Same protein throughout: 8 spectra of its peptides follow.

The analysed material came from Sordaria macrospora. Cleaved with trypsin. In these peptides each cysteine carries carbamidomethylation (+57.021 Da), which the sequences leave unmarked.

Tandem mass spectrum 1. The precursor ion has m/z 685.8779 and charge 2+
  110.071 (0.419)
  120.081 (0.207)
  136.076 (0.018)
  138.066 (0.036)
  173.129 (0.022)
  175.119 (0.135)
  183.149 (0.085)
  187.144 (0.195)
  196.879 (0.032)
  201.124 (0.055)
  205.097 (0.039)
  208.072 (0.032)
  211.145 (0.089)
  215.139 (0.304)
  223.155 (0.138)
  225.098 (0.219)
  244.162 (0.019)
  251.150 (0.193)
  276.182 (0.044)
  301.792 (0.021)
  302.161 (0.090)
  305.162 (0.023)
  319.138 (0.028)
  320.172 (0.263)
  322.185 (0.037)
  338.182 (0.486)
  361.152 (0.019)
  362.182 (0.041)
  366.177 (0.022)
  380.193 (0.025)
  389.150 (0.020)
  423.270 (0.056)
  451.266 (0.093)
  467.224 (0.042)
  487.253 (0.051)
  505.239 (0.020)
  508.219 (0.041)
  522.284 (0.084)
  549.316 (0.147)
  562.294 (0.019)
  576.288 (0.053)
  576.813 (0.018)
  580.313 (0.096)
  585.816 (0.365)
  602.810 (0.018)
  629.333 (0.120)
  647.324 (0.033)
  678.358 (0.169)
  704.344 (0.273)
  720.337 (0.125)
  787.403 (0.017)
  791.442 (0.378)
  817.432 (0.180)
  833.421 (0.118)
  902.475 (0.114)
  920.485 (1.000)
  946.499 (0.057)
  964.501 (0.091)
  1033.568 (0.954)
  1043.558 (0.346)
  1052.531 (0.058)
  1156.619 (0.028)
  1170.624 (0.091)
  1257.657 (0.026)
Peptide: ISHLELENLFR (almost certain, 99%)
Annotation:
mz,ion
920.49,y7+
1033.57,y8+
338.18,b3+
110.07,H immonium
791.44,y6+
585.82,y9++
320.17,b3-H2O+
225.10,internal-SH
120.08,F immonium
251.15,internal-HL
678.36,y5+
549.32,y4+
223.16,internal-HL-CO
175.12,y1+
629.33,y10++
902.48,y7-H2O+
580.31,b5+
451.27,b4+
1170.62,y9+
423.27,a4+
201.12,b2+
467.22,internal-SHLE
362.18,internal-HLE-H2O
322.19,y2+
1257.66,y10+
380.19,internal-HLE
305.16,y2-NH3+
173.13,a2+
562.29,b5-H2O+
576.81,y9-H2O++
Apparently also in the isolation window: FGNSFLGATWNR [z=2] - b2+ 205.10, b3+ 319.14, y4+ 576.29, y5+ 647.32, y6+ 704.34, y7+ 817.43, y8+ 964.50

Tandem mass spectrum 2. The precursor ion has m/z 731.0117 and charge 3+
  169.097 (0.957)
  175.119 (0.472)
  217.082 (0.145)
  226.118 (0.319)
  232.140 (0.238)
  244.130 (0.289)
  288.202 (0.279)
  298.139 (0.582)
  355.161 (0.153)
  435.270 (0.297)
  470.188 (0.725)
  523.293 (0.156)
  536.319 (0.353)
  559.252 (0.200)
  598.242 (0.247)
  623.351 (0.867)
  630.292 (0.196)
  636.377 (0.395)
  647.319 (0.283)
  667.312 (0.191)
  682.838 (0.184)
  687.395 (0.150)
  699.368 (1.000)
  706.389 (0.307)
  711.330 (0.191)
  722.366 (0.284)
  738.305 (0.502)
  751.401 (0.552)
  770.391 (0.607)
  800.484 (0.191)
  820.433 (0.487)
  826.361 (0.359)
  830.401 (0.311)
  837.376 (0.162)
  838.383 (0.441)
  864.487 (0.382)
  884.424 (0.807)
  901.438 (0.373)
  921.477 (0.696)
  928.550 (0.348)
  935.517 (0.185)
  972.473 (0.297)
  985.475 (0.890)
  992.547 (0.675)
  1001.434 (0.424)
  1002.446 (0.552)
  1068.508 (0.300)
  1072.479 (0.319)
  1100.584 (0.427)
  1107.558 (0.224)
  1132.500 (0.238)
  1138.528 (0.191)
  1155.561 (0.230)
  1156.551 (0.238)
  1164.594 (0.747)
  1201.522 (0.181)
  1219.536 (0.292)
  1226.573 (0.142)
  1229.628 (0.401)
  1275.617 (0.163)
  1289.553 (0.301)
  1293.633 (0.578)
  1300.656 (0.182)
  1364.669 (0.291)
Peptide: VDKPASTMAASM[Oxidation]TNM[Oxidation]STFLR (almost certain, 99%)
Annotation:
mz,ion
699.37,b7+
985.48,y8+
623.35,y5+
884.42,y7+
921.48,y8-CH4SO+
770.39,y6+
820.43,y7-CH4SO+
175.12,y1+
901.44,b9+
536.32,y4+
830.40,b8+
706.39,y6-CH4SO+
1068.51,y9-CH4SO+
435.27,y3+
972.47,b10+
1219.54,y10+
288.20,y2+
1132.50,y9+
559.25,internal-PASTMA
711.33,b14++
1201.52,y10-H2O+
1226.57,y11-CH4SO+

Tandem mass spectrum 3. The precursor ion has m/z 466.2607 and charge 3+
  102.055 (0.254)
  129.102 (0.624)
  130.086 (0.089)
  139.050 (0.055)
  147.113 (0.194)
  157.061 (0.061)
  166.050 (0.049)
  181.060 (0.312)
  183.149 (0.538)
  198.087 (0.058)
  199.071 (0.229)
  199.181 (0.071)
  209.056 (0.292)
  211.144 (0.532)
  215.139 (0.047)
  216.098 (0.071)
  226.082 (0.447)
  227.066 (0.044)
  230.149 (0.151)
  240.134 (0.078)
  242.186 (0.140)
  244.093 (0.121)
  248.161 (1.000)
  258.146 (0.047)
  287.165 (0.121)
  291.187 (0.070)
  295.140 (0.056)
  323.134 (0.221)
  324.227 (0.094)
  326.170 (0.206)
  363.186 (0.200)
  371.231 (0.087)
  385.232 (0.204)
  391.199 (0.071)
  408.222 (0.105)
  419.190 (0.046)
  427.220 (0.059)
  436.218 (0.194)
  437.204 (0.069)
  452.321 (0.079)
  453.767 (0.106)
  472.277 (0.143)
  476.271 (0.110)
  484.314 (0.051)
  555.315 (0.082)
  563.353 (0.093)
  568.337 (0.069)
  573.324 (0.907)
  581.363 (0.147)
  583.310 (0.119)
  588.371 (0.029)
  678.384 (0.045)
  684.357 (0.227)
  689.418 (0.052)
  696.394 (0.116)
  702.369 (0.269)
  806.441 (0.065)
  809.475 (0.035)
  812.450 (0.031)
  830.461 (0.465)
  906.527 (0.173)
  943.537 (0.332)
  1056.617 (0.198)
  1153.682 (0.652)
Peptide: ENPLLKEPLDTK (almost certain, 99%)
Annotation:
mz,ion
248.16,y2+
573.32,y5+
1153.68,y10+
129.10,y1-H2O+
183.15,internal-PL-CO
211.14,internal-PL
830.46,y7+
226.08,b2-H2O+
943.54,y8+
702.37,y6+
102.06,a1+
684.36,y6-H2O+
323.13,b3-H2O+
326.17,internal-PLD
385.23,y10+++
363.19,y3+
436.22,b4-H2O+
147.11,y1+
230.15,y2-H2O+
581.36,internal-PLLKE
472.28,y8++
242.19,internal-LK
287.17,y5++
244.09,b2+
476.27,y4+
324.23,internal-PLL
130.09,y1-NH3+
371.23,internal-LKE
555.32,y5-H2O+
452.32,internal-PLLK
240.13,internal-KE-H2O
216.10,a2+
437.20,b4-NH3+
568.34,y10-H2O++
806.44,b7-H2O+
427.22,internal-PLDT
484.31,internal-LLKE
258.15,internal-KE
678.38,b6-NH3+
227.07,b2-NH3+
812.45,y7-H2O+

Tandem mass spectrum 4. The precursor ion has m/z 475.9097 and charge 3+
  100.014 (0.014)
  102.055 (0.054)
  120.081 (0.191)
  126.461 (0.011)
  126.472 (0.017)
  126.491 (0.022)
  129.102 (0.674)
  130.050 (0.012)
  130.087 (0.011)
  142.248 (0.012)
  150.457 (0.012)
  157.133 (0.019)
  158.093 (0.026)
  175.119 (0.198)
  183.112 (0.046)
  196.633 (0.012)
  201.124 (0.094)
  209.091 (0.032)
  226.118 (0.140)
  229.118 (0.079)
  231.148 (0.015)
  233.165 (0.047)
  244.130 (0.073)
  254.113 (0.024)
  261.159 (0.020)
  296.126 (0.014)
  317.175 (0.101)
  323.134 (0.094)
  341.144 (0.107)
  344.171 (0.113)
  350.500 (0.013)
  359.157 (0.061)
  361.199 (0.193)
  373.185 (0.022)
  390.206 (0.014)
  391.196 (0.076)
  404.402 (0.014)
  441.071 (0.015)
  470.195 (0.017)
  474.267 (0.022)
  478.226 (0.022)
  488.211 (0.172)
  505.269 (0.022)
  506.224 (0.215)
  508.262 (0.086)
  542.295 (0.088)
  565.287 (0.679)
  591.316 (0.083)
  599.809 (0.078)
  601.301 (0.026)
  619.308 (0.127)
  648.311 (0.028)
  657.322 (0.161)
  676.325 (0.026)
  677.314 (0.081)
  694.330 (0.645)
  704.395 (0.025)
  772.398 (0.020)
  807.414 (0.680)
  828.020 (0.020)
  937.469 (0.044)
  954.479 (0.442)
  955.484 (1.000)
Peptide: IDDKFLEGFWR (almost certain, 99%)
Annotation:
mz,ion
807.41,y6+
565.29,y4+
694.33,y5+
954.48,y7+
506.22,internal-DDKF
175.12,y1+
361.20,y2+
120.08,F immonium
619.31,b5+
344.17,y2-NH3+
201.12,a2+
508.26,y3+
591.32,a5+
229.12,b2+
391.20,internal-DKF
244.13,internal-DK
359.16,internal-DDK
102.06,E immonium
233.17,internal-FL-CO
648.31,y10-NH3++
676.33,y5-H2O+
158.09,y1-NH3+
601.30,b5-H2O+
261.16,internal-FL

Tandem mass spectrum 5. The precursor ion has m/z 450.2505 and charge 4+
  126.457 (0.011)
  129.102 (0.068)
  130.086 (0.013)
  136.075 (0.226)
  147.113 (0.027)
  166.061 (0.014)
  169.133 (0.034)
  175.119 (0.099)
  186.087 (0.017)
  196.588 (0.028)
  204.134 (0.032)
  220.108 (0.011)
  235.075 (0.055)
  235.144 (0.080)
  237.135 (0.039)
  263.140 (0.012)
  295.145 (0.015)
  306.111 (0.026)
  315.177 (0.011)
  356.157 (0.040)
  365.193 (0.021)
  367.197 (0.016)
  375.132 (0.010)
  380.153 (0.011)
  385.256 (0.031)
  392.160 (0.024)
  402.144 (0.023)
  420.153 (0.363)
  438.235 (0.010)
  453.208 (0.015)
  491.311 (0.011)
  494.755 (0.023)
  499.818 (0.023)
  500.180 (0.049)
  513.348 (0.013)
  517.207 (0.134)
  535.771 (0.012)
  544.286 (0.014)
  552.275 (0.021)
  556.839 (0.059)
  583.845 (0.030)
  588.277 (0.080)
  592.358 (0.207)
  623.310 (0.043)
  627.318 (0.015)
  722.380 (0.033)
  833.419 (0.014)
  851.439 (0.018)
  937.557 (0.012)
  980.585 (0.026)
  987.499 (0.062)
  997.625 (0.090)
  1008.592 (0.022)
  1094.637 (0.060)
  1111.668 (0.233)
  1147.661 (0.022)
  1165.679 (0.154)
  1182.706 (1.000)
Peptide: M[Oxidation]SANPVANGGTIRKPLR (almost certain, 99%)
Annotation:
mz,ion
1182.71,y11+
420.15,b4+
1111.67,y10+
1165.68,y11-NH3+
517.21,b5+
175.12,y1+
997.63,y9+
1094.64,y10-NH3+
235.08,b2+
500.18,b5-NH3+
623.31,b7-CH4SO+
356.16,b4-CH4SO+
385.26,y3+
306.11,b3+
392.16,a4+
402.14,b4-H2O+
552.28,b6-CH4SO+
186.09,internal-AN
453.21,b5-CH4SO+
513.35,y4+

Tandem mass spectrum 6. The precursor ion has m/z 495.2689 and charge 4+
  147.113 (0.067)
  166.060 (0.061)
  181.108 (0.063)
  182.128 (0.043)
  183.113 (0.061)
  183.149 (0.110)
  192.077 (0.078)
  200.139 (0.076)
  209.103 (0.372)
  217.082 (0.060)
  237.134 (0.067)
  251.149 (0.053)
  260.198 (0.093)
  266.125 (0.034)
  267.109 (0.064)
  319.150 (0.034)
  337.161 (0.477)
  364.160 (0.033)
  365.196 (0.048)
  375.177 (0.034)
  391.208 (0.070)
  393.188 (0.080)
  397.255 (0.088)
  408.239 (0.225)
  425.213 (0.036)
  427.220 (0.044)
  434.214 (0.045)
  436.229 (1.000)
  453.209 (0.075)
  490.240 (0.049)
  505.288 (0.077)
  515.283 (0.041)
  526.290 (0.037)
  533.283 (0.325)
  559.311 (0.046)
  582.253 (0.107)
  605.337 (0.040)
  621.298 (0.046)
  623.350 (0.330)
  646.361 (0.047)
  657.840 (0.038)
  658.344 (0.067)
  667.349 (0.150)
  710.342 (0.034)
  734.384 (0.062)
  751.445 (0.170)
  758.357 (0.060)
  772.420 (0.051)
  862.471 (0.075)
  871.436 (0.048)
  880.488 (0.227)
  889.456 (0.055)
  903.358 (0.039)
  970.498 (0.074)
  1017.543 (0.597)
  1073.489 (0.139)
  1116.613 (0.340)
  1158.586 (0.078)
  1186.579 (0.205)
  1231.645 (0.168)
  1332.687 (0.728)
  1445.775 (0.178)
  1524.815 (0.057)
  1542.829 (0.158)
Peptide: AHQVPITDVHEKPEHLK (almost certain, 99%)
Annotation:
mz,ion
436.23,b4+
1332.69,y11+
1017.54,y8+
337.16,b3+
209.10,b2+
1116.61,y9+
623.35,y5+
533.28,b5+
880.49,y7+
1445.78,y12+
751.45,y6+
1231.65,y10+
1542.83,y13+
260.20,y2+
397.26,y3+
505.29,a5+
453.21,internal-TDVH
862.47,y7-H2O+
147.11,y1+
237.13,internal-VH
267.11,internal-HE
181.11,a2+
217.08,internal-TD
1524.82,y13-H2O+
251.15,internal-HL
646.36,b6+
427.22,internal-PITD
605.34,y5-H2O+
657.84,y11-H2O++
526.29,internal-PITDV
319.15,b3-H2O+
266.13,internal-HQ
364.16,internal-PEH

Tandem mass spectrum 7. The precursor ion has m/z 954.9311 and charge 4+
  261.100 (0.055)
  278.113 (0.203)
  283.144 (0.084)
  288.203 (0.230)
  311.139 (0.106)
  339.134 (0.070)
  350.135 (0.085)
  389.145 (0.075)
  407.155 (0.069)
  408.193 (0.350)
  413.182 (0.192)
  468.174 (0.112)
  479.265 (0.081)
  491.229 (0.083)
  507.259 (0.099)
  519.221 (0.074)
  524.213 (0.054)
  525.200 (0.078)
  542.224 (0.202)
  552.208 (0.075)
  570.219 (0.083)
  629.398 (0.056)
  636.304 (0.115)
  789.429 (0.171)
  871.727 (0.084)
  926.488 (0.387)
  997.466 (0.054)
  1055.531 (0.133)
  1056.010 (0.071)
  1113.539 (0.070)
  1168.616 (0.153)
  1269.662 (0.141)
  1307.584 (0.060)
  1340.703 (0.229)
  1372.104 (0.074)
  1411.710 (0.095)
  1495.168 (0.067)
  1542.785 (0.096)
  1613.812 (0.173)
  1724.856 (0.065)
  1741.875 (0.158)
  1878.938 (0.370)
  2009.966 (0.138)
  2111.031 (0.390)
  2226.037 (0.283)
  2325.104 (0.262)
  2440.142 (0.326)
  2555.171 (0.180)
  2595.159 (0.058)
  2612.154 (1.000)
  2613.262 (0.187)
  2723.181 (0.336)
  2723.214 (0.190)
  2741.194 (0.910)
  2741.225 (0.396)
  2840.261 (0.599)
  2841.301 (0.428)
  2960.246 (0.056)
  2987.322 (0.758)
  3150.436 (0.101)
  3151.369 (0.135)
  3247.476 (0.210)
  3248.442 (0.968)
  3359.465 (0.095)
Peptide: GYGYEPYFVEGDDVDTMHQAMAATLEHCVLEIR (almost certain, 98%)
Annotation:
mz,ion
2612.15,y23+
2987.32,y26+
2840.26,y25+
2741.23,y24+
2111.03,y18+
926.49,y7+
1878.94,y16+
408.19,internal-PYF
2440.14,y21+
2226.04,y19+
2325.10,y20+
288.20,y2+
1340.70,y11+
3247.48,y28+
278.11,b3+
542.22,a5+
2723.21,y24-H2O+
2555.17,y22+
1613.81,y14+
789.43,y6+
1741.88,y15+
1168.62,y9+
1269.66,y10+
2009.97,y17+
1055.53,y8+
636.30,internal-PYFVE
311.14,internal-YF
3150.44,y27+
507.26,internal-PYFV
1542.79,y13+
3359.47,y29-NH3+
350.14,internal-GYE
283.14,internal-YF-CO
570.22,b5+
552.21,b5-H2O+
1056.01,y18++
1113.54,y19++
1724.86,y15-NH3+
2595.16,y23-NH3+
629.40,y5+

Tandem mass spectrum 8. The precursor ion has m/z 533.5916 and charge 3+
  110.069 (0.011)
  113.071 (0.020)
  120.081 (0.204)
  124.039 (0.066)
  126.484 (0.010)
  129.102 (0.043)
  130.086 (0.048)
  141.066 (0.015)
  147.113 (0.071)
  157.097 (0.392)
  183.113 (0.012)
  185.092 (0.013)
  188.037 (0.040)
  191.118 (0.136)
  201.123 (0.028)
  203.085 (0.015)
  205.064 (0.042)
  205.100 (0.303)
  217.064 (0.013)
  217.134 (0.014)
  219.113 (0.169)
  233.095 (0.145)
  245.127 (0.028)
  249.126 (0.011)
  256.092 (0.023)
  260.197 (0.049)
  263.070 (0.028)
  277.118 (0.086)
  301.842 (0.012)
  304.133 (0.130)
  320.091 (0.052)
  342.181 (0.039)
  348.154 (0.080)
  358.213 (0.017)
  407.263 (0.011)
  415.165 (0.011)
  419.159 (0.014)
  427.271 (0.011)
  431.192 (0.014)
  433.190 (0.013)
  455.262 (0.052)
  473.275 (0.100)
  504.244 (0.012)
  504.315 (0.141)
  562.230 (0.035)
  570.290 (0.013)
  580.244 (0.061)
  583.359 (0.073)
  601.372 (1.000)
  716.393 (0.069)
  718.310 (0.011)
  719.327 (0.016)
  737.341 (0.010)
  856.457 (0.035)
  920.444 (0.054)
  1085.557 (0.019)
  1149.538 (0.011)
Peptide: TMAFEVGM[Oxidation]DPPFLK (almost certain, 99%)
Annotation:
mz,ion
601.37,y5+
157.10,internal-VG
205.10,a2+
120.08,F immonium
219.11,internal-AF
233.10,b2+
504.32,y4+
191.12,internal-AF-CO
304.13,b3+
277.12,internal-FE
348.15,internal-AFE
147.11,y1+
716.39,y6+
580.24,b5+
920.44,y8+
455.26,internal-PPFL
320.09,internal-GM[Oxidation]D
260.20,y2+
130.09,y1-NH3+
129.10,y1-H2O+
205.06,internal-GM[Oxidation]
342.18,internal-PPF
562.23,b5-H2O+
856.46,y8-CH4SO+
245.13,internal-PF
263.07,internal-M[Oxidation]D
358.21,internal-PFL
203.09,internal-MA
217.13,internal-PF-CO
419.16,internal-VGM[Oxidation]D
433.19,b4-H2O+
407.26,y3+

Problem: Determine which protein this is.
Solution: Phosphoketolase (SMACR_06396, A0A8S8ZI62).

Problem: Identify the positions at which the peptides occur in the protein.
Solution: ENPLLKEPLDTK (54-65), ISHLELENLFR (238-248), GYGYEPYFVEGDDVDTMHQAMAATLEHCVLEIR (249-281), IDDKFLEGFWR (315-325), AHQVPITDVHEKPEHLK (326-342), MSANPVANGGTIRKPLR (377-393), VDKPASTMAASMTNMSTFLR (404-423), TMAFEVGMDPPFLK (790-803).

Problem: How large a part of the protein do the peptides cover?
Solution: 135 of 827 residues; coverage 16%.